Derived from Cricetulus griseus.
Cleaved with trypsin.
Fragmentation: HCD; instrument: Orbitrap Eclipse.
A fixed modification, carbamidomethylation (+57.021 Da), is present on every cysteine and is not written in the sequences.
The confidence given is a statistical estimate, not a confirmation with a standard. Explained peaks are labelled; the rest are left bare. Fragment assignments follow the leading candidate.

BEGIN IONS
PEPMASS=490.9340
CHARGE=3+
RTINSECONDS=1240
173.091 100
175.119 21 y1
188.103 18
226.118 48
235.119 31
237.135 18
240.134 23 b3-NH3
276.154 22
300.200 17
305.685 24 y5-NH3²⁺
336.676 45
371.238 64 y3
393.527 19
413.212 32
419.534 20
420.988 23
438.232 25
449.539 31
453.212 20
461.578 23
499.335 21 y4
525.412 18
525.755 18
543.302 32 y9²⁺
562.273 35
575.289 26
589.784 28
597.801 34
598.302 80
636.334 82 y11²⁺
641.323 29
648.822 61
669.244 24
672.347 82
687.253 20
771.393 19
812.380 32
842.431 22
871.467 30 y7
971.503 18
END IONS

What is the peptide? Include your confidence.
AKGETLEDQKPVR
Assignment confidence: firm, 99%

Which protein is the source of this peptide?
NADH dehydrogenase [ubiquinone] flavoprotein 3, mitochondrial (Ndufv3, G3HLE5), residues 361 to 373.

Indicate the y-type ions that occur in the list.
y1, y3, y4, y7, y9 and y11.